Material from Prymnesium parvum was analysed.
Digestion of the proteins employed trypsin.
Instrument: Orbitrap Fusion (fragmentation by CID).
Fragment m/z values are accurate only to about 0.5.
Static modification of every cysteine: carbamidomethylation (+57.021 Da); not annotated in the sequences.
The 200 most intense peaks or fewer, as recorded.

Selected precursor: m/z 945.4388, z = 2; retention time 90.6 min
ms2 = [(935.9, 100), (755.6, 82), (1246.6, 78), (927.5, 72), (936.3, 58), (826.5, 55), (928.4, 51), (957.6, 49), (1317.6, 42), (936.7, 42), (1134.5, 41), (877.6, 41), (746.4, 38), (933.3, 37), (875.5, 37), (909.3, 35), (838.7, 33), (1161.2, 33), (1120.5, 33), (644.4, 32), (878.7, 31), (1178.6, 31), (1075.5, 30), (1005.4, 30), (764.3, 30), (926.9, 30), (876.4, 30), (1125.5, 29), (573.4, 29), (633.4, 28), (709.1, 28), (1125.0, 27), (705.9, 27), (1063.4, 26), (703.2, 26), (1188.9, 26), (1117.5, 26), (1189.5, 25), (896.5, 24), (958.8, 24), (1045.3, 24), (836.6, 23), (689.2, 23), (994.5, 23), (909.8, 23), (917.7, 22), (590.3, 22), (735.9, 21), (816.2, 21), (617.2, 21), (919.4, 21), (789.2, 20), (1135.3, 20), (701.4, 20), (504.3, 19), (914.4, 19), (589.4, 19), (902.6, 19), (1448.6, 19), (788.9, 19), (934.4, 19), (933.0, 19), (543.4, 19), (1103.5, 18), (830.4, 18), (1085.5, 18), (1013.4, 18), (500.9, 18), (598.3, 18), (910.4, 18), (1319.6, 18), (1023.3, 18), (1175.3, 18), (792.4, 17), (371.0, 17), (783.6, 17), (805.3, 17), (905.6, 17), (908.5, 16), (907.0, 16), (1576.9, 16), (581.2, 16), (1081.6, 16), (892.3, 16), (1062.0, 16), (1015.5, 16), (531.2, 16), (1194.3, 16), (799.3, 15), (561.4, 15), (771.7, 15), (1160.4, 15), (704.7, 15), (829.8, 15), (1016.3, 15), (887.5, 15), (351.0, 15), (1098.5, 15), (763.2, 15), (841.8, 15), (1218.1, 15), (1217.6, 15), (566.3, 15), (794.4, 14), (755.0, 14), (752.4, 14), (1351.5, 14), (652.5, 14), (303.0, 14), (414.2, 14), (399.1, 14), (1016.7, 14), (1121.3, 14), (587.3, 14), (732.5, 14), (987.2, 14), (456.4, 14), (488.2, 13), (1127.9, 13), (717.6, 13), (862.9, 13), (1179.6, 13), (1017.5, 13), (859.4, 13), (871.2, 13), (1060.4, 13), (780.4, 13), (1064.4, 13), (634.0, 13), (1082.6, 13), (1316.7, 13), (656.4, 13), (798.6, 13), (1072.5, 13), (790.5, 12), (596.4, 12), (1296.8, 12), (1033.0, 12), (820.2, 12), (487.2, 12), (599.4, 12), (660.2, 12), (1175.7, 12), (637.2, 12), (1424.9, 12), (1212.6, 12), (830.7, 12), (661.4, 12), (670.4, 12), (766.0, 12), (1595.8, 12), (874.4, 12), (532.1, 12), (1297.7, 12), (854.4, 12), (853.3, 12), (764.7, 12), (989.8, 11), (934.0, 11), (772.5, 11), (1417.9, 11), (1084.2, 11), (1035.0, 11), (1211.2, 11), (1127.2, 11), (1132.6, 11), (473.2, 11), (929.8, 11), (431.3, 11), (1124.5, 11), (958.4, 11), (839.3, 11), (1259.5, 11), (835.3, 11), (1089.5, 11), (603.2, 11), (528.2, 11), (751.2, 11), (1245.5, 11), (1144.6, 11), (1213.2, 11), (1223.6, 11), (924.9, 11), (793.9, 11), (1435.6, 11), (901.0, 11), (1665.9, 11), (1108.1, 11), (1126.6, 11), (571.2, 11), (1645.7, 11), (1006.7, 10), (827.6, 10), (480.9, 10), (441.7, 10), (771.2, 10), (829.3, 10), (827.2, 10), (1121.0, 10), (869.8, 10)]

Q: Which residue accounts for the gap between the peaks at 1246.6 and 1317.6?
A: Measured gap 71.0 versus residue mass 71.0: a match to alanine (A).

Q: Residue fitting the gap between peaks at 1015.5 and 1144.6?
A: The match is glutamate (E): gap 129.1, residue mass 129.0.

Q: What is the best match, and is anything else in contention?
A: ALEQMAGNEAEELDELK (99%)

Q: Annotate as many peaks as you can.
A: y4 = 504.3, y6 = 746.4, y7 = 875.5, y9 = 1075.5, y11 = 1246.6, y12 = 1317.6, b6 = 644.4, b7 = 701.4, b10 = 1015.5, b11 = 1144.6, y4-NH3 = 487.2, b9-NH3 = 927.5, prec-H2O^2 = 936.3, b9-NH3 iso1 = 928.4

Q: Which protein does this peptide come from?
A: Dynein regulatory complex subunit 7 (AB1Y20_012673, A0AB34ILC7), residues 239 to 255.

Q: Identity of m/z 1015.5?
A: For m/z 1015.5, the assignment is b10: the first 10 residues (ALEQMAGNEA), charge 1+.

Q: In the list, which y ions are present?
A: y4, y6, y7, y9, y11 and y12.